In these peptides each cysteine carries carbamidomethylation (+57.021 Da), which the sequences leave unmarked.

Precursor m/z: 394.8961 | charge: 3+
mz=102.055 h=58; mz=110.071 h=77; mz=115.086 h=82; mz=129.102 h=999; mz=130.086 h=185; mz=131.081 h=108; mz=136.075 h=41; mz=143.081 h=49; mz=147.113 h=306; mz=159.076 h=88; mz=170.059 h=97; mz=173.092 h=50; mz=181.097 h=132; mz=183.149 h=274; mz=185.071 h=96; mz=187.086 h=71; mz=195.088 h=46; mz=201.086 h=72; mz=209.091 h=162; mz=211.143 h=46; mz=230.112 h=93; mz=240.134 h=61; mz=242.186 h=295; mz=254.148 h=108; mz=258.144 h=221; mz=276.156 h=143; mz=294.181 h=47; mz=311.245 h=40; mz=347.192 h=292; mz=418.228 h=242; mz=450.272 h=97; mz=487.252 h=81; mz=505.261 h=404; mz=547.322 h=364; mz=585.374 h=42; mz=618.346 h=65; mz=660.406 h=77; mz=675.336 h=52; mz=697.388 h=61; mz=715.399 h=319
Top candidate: EPLKPLSAAEK (confidence 0.99)
PTMs: none | Elemental formula: C53H91N13O17 | Error: +0.7 ppm | Matched intensity: 85% | Backbone bonds with an ion: 7 of 10 | Precursor neutral mass: 1181.666 Da | Order not shown by the fragments: E1-K4
Assignments: 102.055 a1; 115.086 int AA-CO; 129.102 y1-H2O; 130.086 y1-NH3; 131.081 int SA-CO; 143.081 int AA; 147.113 y1; 159.076 int SA; 173.092 int AE-CO; 183.149 int PL-CO; 201.086 int AE; 209.091 b2-H2O; 211.143 int PL; 230.112 int SAA; 242.186 int LK; 258.144 y2-H2O; 276.156 y2; 347.192 y3; 418.228 y4; 450.272 b4-H2O; 487.252 y5-H2O; 505.261 y5; 547.322 b5-H2O; 618.346 y6; 660.406 b6-H2O; 697.388 y7-H2O; 715.399 y7

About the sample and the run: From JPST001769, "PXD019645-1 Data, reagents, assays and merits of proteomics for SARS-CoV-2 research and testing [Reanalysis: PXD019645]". Peptides were produced with trypsin as the protease. Instrument = Orbitrap Fusion Lumos.